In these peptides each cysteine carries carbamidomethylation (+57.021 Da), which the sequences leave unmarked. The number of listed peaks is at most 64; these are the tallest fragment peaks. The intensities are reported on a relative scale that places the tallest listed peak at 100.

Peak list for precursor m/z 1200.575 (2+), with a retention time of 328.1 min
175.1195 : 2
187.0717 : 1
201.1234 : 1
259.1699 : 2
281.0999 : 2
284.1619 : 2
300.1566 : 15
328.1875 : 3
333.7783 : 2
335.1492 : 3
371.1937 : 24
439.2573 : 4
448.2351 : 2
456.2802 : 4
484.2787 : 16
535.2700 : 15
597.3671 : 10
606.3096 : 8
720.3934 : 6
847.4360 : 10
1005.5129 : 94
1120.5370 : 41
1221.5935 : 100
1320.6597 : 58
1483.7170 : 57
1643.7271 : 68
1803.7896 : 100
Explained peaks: y1 175.12, y2 335.15, y3 448.24, y4 535.27, y5 606.31, y7 847.44, y9 1005.51, y10 1120.54, y11 1221.59, y12 1320.66, y13 1483.72, y14 1643.73, y15 1803.79, b2 187.07, b3 300.16, b4 371.19, b5 484.28, b6 597.37, a5 456.28, internal-VT 201.12
Call: DALALLCCYVTDGTQLASLCR - 99%
PTMs: only the fixed ones; Explained intensity: 97%; Protein match: WD domain, G-beta repeat-containing protein (BN1205_095510, A0A125YVF2); Protein positions: 917-937

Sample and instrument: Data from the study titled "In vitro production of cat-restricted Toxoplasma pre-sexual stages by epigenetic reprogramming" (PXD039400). The study's record names Homo sapiens and Toxoplasma gondii RH. Conditions of this sample: strain: RH AP2XII-1 mAID / AP2XI-2 mAID; material: infected human foreskin fibroblast cells; genotype: AP2XII-1 and AP2XI-2 conditional double knockdown (auxin-inducible degron); treatment: indole-3-acetic acid (AP2 depletion); time: 48 h; medium: DMEM with 10% fetal bovine serum. The proteins underwent trypsin digestion. Data acquired on Q Exactive HF.